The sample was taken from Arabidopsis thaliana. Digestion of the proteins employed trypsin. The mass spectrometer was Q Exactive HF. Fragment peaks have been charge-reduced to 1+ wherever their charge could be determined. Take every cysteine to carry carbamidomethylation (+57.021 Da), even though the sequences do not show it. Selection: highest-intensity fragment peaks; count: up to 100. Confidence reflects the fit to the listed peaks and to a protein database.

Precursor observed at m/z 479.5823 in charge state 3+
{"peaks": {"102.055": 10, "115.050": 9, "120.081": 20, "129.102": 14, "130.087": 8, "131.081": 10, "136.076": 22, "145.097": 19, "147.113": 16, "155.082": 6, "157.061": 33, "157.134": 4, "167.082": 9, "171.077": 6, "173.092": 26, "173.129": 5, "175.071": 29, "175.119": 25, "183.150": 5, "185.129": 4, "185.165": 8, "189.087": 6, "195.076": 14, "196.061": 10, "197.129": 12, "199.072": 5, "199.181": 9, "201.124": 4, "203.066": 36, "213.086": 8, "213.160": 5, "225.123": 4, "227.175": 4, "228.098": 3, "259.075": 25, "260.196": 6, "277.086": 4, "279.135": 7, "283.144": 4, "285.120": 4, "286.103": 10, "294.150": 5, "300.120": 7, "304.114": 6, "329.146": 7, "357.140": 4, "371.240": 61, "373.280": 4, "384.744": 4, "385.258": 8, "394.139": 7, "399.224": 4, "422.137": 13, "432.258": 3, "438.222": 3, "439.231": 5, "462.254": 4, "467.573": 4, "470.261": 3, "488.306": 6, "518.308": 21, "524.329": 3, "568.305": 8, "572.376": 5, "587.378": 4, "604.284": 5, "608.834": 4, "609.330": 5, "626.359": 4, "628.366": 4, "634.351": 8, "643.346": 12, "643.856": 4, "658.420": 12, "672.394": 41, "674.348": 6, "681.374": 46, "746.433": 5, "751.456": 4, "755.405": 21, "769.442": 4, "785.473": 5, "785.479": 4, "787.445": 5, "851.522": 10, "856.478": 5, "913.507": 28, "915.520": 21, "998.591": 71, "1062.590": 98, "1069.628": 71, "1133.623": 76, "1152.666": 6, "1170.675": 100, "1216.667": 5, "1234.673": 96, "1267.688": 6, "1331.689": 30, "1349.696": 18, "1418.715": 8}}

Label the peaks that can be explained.
120.081 = imm. F, 175.071 = a2, 175.119 = y1, 203.066 = b2, 286.103 = b3-H2O, 304.114 = b3, 357.140 = b4-H2O, 384.744 = y6++, 385.258 = y3, 524.329 = y4-NH3, 608.834 = y10-H2O++, 609.330 = y10-NH3++, 751.456 = y6-NH3, 851.522 = y7-CH4SO, 915.520 = y7, 998.591 = y8-CH4SO, 1062.590 = y8, 1069.628 = y9-CH4SO, 1133.623 = y9, 1170.675 = y10-CH4SO, 1216.667 = y10-H2O, 1234.673 = y10, 1331.689 = y11-H2O, 1349.696 = y11

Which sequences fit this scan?
1. SDTAFM[Oxidation]NIRPLR, firm, 99%

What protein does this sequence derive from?
Signal transducer, putative (DUF3550/UPF0682) (At3g03570, F4J153), residues 190 to 201; number of other genes with the same peptide: 2.

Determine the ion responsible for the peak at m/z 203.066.
m/z 203.066 corresponds to b2, i.e. the first 2 residues (SD), charge 1+.

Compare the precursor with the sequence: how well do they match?
The m/z should be 479.5820 in theory, so the error is +0.6 ppm.

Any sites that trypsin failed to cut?
No missed cleavages.